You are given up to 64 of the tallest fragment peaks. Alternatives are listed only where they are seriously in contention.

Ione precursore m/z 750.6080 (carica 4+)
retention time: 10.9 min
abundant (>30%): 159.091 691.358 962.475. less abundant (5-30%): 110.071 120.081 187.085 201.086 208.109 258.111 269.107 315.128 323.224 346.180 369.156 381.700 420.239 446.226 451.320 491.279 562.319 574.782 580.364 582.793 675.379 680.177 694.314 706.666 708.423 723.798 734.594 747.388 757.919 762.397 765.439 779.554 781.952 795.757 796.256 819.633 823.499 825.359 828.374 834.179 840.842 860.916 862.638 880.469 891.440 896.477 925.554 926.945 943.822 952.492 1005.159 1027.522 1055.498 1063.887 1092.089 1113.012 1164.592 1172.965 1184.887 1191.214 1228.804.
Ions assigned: Imm-H = 110.071, Imm-W = 159.091, internal AE = 201.086, internal HM = 269.107, internal GEQ = 315.128, b1 = 420.239, y1 = 451.320, b2 = 491.279, b3 = 562.319, y2 = 580.364, y7^2+ = 582.793, b4 = 691.358, y3 = 708.423, b5 = 762.397, y4 = 765.439, y12^2+ = 860.916, b6 = 891.440, y5 = 896.477, b7 = 962.475, y6 = 1027.522, y7 = 1164.592
Sequence: [TMTpro]-DAAEAEAWMGEQELHMMGQEK[TMTpro] (secure, 99%)
PTMs: a TMTpro tag on the N-terminus and a TMTpro tag on K21; Chemical formula: C115[13C]14H201N29[15N]4O42S3; Monoisotopic mass: 2998.4120 Da; Mass error: -3.0 ppm; Intensity explained: 55%; Cleavages seen: 15 of 20

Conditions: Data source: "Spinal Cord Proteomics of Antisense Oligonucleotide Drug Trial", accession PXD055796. Source species: Homo sapiens. Experimental condition: run type: fraction series; material: spinal cord tissue; extract: high-pH reversed-phase peptide fraction; fraction: 49. Proteins were proteolysed with trypsin. Acquisition details: instrument Orbitrap Astral, fragmentation HCD.